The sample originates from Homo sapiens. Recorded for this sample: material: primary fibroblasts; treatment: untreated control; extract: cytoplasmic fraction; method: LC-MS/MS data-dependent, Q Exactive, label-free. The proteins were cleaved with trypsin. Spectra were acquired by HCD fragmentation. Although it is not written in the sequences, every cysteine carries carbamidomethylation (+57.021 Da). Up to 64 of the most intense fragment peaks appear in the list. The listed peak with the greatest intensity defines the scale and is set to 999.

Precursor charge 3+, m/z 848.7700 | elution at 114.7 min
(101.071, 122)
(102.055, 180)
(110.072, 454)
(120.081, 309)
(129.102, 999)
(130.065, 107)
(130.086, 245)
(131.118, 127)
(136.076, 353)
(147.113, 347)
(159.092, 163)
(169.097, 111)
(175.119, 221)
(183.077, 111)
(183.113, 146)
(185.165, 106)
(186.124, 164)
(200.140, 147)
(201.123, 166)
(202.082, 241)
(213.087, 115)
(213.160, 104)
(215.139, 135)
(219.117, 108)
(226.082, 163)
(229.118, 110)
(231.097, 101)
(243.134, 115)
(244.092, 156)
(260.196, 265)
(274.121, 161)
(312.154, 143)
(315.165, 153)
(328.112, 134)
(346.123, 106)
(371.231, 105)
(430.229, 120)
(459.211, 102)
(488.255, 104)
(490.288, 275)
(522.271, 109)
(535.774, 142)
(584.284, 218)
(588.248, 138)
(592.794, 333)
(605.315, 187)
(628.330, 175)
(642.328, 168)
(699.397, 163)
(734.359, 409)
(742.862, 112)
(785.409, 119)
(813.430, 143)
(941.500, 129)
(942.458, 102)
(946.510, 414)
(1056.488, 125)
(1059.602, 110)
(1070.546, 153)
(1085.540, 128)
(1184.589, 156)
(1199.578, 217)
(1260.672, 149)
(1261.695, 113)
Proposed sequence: KWRVENQENVSNLVIEDTELK picked at isotope +1
Confidence in the match: medium, 80%
Other candidates: KWRVENQENVSN[Deamidated]LVIEDTELK - very low, 10%
From protein: Adenylyl cyclase-associated protein 1 (CAP1, Q01518); Residues: 328-348
Annotated peaks (best match):
101.071 immonium Q
102.055 immonium E
129.102 y1-H2O
130.086 y1-NH3
147.113 y1
159.092 immonium W
260.196 y2
315.165 SNL internal
328.112 EDT-H2O internal
346.123 EDT internal
371.231 y3-H2O
459.211 IEDT internal
490.288 y4
535.774 b8²⁺
584.284 b9-NH3²⁺
592.794 b9²⁺
605.315 y5
642.328 b10²⁺
699.397 b5
734.359 y6
742.862 b12²⁺
813.430 b6
941.500 b7
946.510 y8
1059.602 y9
1070.546 b8
1184.589 b9
1199.578 y20-NH3²⁺
1260.672 y11